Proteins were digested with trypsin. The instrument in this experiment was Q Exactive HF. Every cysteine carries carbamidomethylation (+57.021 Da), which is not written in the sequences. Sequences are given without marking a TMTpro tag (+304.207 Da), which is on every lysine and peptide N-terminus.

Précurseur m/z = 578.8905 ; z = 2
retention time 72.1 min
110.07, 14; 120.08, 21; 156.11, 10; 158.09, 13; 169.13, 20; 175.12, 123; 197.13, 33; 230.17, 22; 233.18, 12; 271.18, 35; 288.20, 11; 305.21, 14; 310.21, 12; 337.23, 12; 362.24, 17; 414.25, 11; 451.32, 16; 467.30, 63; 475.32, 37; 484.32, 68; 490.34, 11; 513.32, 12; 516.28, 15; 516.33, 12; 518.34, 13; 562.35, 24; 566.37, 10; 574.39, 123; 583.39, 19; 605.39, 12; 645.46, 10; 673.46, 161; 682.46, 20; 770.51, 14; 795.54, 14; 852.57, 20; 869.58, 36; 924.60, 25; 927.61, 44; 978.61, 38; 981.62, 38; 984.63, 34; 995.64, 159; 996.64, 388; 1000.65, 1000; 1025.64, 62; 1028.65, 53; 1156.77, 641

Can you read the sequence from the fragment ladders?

A neutral mass of 1155.766 Da follows from the precursor at m/z 578.8905 with charge 2+.

y series from the C-terminal end, starting value H2O + H+ (19.018):
y1 175.12: +156.10 = R
y2 288.20: +113.08 = L/I
y4 484.32: +196.12 = perhaps P + V (order unknown)
y5 583.39: +99.07 = V
y6 682.46: +99.07 = V
y7 795.54: +113.08 = L/I
Between the last y ion and the whole peptide (MH+): 361.23 = G with the terminal +304.21

Take a proton (1.007) as the start and read the b series from the N-terminus:
b1 362.24: +361.23 = G with the terminal +304.21
b2 475.32: +113.08 = L/I
b3 574.39: +99.07 = V
b4 673.46: +99.07 = V
b5 770.51: +97.05 = P
b6 869.58: +99.07 = V
The last b ion falls 269.18 short of MH+ minus water, which corresponds to perhaps L/I + R (order unknown)

For the matched peptide, GLVVPVIR, the calculated mass is 1155.766 Da. The mass differences alone cannot distinguish L from I.

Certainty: 99%
Peak identities: y1-NH3 (158.09); y1 (175.12); y2-NH3 (271.18); y2 (288.20); whole tag (305.21); int. PVI (310.21); b1 (362.24); y4-NH3 (467.30); b2 (475.32); y4 (484.32); y5-NH3 (566.37); b3 (574.39); y5 (583.39); a4 (645.46); b4 (673.46); y6 (682.46); b5 (770.51); y7 (795.54); b6 (869.58); precursor (1156.77)